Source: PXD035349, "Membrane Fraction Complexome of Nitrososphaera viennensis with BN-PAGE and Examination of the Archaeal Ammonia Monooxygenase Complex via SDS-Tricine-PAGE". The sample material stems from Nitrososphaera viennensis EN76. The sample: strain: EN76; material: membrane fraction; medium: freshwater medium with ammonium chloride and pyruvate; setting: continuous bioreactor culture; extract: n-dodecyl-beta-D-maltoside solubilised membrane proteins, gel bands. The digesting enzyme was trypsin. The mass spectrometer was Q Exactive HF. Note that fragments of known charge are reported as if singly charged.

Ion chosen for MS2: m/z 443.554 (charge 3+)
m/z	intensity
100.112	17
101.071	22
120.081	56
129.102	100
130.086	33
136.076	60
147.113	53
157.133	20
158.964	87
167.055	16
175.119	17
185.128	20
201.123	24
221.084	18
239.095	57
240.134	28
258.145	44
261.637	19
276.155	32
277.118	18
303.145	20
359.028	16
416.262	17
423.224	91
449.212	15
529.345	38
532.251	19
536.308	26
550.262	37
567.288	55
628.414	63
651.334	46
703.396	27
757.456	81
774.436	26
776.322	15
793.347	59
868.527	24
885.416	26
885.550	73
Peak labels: 147.113 (y1 +K) | 276.155 (y2 +E) | 423.224 (y3 +F) | 536.308 (y4 +I) | 651.334 (y5 +D) | 449.212 (b3 +YRE) | 550.262 (b4 +T) | 793.347 (b6 +QD) | 129.102 (y1-H2O) | 130.086 (y1-NH3) | 258.145 (y2-H2O) | 303.145 (b2-NH3) | 532.251 (b4-H2O) | 776.322 (b6-NH3) | 101.071 (imm Q) | 120.081 (imm F) | 136.076 (imm Y)
Leading candidate: YRETQDIFEK
Confidence: firm
Formula: C59H89N15O20; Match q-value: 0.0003; Source protein: Putative FeS cluster assembly protein sufD (sufD, A0A060HQN8); Protein's organism: Nitrososphaera viennensis; Observed mass: 1327.640 Da